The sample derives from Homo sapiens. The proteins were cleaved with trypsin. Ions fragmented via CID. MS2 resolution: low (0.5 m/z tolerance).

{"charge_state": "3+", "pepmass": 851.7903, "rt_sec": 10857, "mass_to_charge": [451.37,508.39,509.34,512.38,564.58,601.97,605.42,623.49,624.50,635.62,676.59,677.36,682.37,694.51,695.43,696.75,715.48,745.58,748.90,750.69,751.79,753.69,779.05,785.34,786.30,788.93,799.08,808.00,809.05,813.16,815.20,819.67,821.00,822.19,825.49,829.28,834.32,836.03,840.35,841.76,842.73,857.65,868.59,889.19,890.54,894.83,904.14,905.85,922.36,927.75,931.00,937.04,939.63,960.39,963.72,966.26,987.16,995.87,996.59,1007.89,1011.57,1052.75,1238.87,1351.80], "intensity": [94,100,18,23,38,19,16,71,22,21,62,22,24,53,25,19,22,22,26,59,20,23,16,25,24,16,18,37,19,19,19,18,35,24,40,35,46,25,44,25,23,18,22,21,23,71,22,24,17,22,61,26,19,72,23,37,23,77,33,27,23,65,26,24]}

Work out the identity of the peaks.
508.39 -> y2; 451.37 -> y1; 623.49 -> y3; 676.59 -> b14++; 694.51 -> y4; 966.26 -> b19++; 1238.87 -> b13; 695.43 -> y4 13C; 682.37 -> b7; 1351.80 -> b14; 512.38 -> b5; 927.75 -> y15-H2O++; 624.50 -> y3 13C; 868.59 -> b9; 601.97 -> y8++; 939.63 -> b10; 509.34 -> y2 13C; 605.42 -> y3-H2O

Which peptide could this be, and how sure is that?
DPSLVVAGEALDALFDVFADGK[TMTpro]
Match probability: 0.99
Not ruled out: n/a